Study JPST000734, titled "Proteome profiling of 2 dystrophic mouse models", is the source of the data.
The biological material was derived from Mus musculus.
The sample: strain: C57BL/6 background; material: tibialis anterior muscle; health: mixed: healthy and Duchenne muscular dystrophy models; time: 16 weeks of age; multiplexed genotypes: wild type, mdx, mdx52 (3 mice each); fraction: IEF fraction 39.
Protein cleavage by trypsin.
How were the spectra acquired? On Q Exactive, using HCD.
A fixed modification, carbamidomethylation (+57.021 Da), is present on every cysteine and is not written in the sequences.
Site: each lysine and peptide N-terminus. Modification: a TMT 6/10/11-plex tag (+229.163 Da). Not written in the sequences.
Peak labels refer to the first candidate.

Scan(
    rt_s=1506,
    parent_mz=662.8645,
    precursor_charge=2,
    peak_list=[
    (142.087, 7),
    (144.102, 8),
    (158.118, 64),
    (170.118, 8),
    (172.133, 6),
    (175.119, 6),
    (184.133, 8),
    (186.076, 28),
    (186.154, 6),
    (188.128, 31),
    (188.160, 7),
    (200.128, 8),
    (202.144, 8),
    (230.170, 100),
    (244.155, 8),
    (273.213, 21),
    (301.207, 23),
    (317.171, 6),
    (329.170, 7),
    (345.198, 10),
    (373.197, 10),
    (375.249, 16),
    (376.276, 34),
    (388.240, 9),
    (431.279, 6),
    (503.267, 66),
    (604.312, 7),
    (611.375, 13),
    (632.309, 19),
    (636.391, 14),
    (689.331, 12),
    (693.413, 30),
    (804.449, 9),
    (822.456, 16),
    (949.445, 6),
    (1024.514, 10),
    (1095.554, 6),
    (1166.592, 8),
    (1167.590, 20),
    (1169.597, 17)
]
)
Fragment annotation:
m/z 230.170: intact tag
m/z 503.267: b3
m/z 376.276: y1
m/z 693.413: y4
m/z 301.207: b1
m/z 273.213: a1
m/z 632.309: b4
m/z 822.456: y5
m/z 636.391: y3
m/z 689.331: b5
m/z 1024.514: y7
m/z 804.449: y5-18
m/z 388.240: b2
m/z 604.312: a4
m/z 949.445: b7
Hits:
1. ASDEGPYK: 99%
Modifications: only the fixed ones | Share of listed intensity explained: 54%